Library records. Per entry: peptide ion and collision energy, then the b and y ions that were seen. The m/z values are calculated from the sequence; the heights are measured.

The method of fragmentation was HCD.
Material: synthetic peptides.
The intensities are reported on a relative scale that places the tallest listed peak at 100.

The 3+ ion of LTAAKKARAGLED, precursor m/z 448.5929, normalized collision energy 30
134.045(52.00) (y1)
215.139(18.99) (b2)
263.087(3.00) (y2)
286.176(2.00) (b3)
357.213(3.00) (b4)
420.774(4.00) (b8²⁺)
430.235(2.00) (y8²⁺)
484.804(27.00) (b10²⁺)
485.308(14.00) (b5)
494.283(13.00) (y9²⁺)
529.801(18.01) (y10²⁺)
541.346(33.01) (b11²⁺)
565.320(70.02) (y11²⁺)
605.867(50.98) (b12²⁺)
615.844(100.00) (y12²⁺)
660.331(3.00) (y6)
731.368(16.00) (y7)
859.463(16.00) (y8)
968.600(2.00) (b10)
987.558(3.00) (y9)
1058.595(1.00) (y10)

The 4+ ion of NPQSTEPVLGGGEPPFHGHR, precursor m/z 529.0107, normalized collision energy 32
175.119(9.00) (y1)
340.162(5.00) (b3)
369.199(11.00) (y3)
375.693(7.00) (y6²⁺)
424.220(100.00) (y7²⁺)
427.194(4.00) (b4)
486.253(2.00) (y14³⁺)
506.258(9.00) (y4)
517.252(4.00) (y9²⁺)
528.241(3.00) (b5)
545.763(14.00) (y10²⁺)
574.273(54.98) (y11²⁺)
630.815(22.00) (y12²⁺)
653.327(5.00) (y5)
657.284(45.00) (b6)
750.379(16.00) (y6)
754.337(6.00) (b7)
847.432(34.01) (y7)
853.405(16.00) (b8)

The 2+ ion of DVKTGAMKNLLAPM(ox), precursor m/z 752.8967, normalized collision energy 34
166.053(13.00) (y1)
215.103(1.00) (b2)
263.106(100.00) (y2)
334.143(14.00) (y3)
444.245(4.00) (b4)
572.304(2.00) (b6)
703.344(2.00) (b7)
831.439(2.00) (b8)
945.482(1.00) (b9)
1058.566(2.00) (b10)
1162.596(1.00) (y11)
1171.650(5.00) (b11)
1242.688(11.00) (b12)

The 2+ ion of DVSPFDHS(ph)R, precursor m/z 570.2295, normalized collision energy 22
175.119(6.00) (y1)
215.103(29.00) (b2)
302.135(20.00) (b3)
419.666(70.02) (y6²⁺)
463.182(100.00) (y7²⁺)
479.176(7.00) (y3)
512.716(26.00) (y8²⁺)
594.203(5.00) (y4)
661.283(2.00) (b6)
798.342(4.00) (b7)
838.324(43.99) (y6)
925.356(20.00) (y7)

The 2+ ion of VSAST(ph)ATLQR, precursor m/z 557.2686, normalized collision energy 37
175.119(52.98) (y1)
187.108(56.98) (b2)
258.145(9.00) (b3)
303.178(27.00) (y2)
416.262(37.99) (y3)
517.309(100.00) (y4)
588.346(98.00) (y5)
927.430(12.00) (y8)
1014.462(7.00) (y9)

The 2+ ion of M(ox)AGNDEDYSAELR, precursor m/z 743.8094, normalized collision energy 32
175.119(36.01) (y1)
219.080(68.99) (b2)
276.101(13.00) (b3)
288.203(64.01) (y2)
390.144(18.01) (b4)
417.246(22.00) (y3)
488.283(22.00) (y4)
575.315(64.99) (y5)
738.378(85.99) (y6)
853.405(89.01) (y7)
982.448(72.02) (y8)
1097.475(52.00) (y9)
1211.517(43.99) (y10)
1268.539(100.00) (y11)
1339.576(31.01) (y12)

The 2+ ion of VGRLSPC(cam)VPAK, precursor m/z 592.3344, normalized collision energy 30
147.113(35.01) (y1)
218.150(13.00) (y2)
313.198(3.00) (b3)
315.203(100.00) (y3)
385.703(8.00) (b7²⁺)
414.271(6.00) (y4)
435.237(7.00) (b8²⁺)
483.763(6.00) (b9²⁺)
513.314(7.00) (b5)
574.302(6.00) (y5)
671.354(12.00) (y6)
758.387(2.00) (y7)
770.398(24.00) (b7)
869.466(93.99) (b8)
871.471(2.00) (y8)
1037.556(17.00) (b10)

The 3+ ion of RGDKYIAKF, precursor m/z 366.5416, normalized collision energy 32
166.086(32.01) (y1)
183.113(8.00) (y3²⁺)
214.130(13.00) (b2)
229.130(2.00) (b4²⁺)
294.181(49.00) (y2)
310.661(17.00) (b5²⁺)
329.157(100.00) (b3)
365.218(33.01) (y3)
367.203(4.00) (b6²⁺)
457.252(83.01) (b4)
466.769(3.00) (b8²⁺)
478.302(14.00) (y4)
620.315(21.00) (b5)
641.366(3.00) (y5)
733.399(7.00) (b6)
804.436(6.00) (b7)

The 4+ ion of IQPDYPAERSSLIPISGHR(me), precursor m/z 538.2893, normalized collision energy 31
189.135(9.00) (y1)
235.627(2.00) (y4²⁺)
242.150(48.00) (b2)
326.194(1.00) (y2)
340.696(60.01) (y6²⁺)
383.215(7.00) (y3)
397.238(1.00) (y7²⁺)
470.247(52.00) (y4)
535.767(2.00) (b9²⁺)
566.309(5.00) (y15³⁺)
583.331(16.00) (y5)
618.862(2.00) (y11²⁺)
637.002(9.00) (y17³⁺)
679.341(4.00) (b12²⁺)
680.384(100.00) (y6)
718.902(5.00) (y13²⁺)
735.883(4.00) (b13²⁺)
767.428(81.01) (y14²⁺)
793.468(3.00) (y7)
840.951(1.00) (b15²⁺)
848.960(32.01) (y15²⁺)
906.474(24.00) (y16²⁺)

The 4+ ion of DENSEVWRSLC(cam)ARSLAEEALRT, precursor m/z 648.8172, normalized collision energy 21
120.066(3.00) (y1)
245.077(32.01) (b2)
276.167(1.00) (y2)
359.120(6.00) (b3)
359.690(1.00) (y6²⁺)
389.251(3.00) (y3)
446.152(4.00) (b4)
460.288(4.00) (y4)
508.725(2.00) (b8²⁺)
552.241(1.00) (b9²⁺)
575.194(3.00) (b5)
578.309(6.00) (y15³⁺)
589.330(3.00) (y5)
625.632(1.00) (b16³⁺)
640.335(27.00) (y16³⁺)
668.646(2.00) (b17³⁺)
673.358(18.99) (y17³⁺)
674.263(2.00) (b6)
688.851(17.00) (y12²⁺)
711.660(2.00) (b18³⁺)
716.372(16.00) (y18³⁺)
718.373(2.00) (y6)
735.339(2.00) (b19³⁺)
745.393(31.01) (y13²⁺)
783.397(100.00) (y20³⁺)
788.909(3.00) (y14²⁺)
789.410(3.00) (y7)
937.944(2.00) (b16²⁺)

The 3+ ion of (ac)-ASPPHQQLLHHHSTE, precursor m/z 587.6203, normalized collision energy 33
148.060(36.01) (y1)
201.087(31.01) (b2)
249.108(34.01) (y2)
336.140(9.00) (y3)
374.162(12.00) (y6²⁺)
473.199(47.00) (y4)
610.258(37.01) (y5)
615.305(9.00) (y10²⁺)
683.834(48.00) (y11²⁺)
732.361(100.00) (y12²⁺)
747.317(31.01) (y6)
780.887(62.01) (y13²⁺)
788.369(16.00) (b7)
824.403(20.00) (y14²⁺)
860.401(12.00) (y7)
901.453(15.00) (b8)
973.485(7.00) (y8)
1014.537(6.00) (b9)
1101.544(7.00) (y9)
1463.714(5.00) (y12)

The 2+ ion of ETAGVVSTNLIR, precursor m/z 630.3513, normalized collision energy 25
175.119(5.00) (y1)
231.098(6.00) (b2)
288.203(3.00) (y2)
302.135(2.00) (b3)
359.156(8.00) (b4)
401.287(1.00) (y3)
401.743(1.00) (y7²⁺)
458.225(14.00) (b5)
515.330(5.00) (y4)
557.293(3.00) (b6)
616.378(12.00) (y5)
703.410(64.01) (y6)
802.478(100.00) (y7)
901.547(9.00) (y8)
958.568(24.00) (y9)
1029.605(16.00) (y10)

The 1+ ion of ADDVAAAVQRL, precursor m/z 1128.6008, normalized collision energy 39
132.102(2.78) (y1)
187.071(15.28) (b2)
288.203(11.11) (y2)
302.098(100.00) (b3)
401.167(48.61) (b4)
416.262(11.11) (y3)
472.204(52.78) (b5)
515.330(5.55) (y4)
543.241(66.65) (b6)
586.367(6.95) (y5)
614.278(31.93) (b7)
657.404(11.11) (y6)
713.346(5.55) (b8)
728.441(8.33) (y7)
827.510(79.15) (y8)
942.537(48.61) (y9)
997.506(8.33) (b10)

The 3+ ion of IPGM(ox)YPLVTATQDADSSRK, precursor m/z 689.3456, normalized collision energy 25
147.113(37.03) (y1)
211.144(18.51) (b2)
415.201(18.51) (b4)
477.278(25.93) (y4)
504.241(18.51) (y9²⁺)
578.264(25.93) (b5)
590.284(25.93) (y11²⁺)
592.305(18.51) (y5)
663.342(51.85) (y6)
744.886(100.00) (y14²⁺)
778.369(55.56) (y7)
788.401(33.34) (b7)
826.418(29.63) (y15²⁺)
887.470(48.15) (b8)
906.428(37.03) (y8)
928.446(88.88) (y17²⁺)
960.462(14.82) (b18²⁺)
976.973(29.63) (y18²⁺)
988.517(14.82) (b9)
1007.475(37.03) (y9)
1059.554(14.82) (b10)
1078.512(18.51) (y10)
1179.560(14.82) (y11)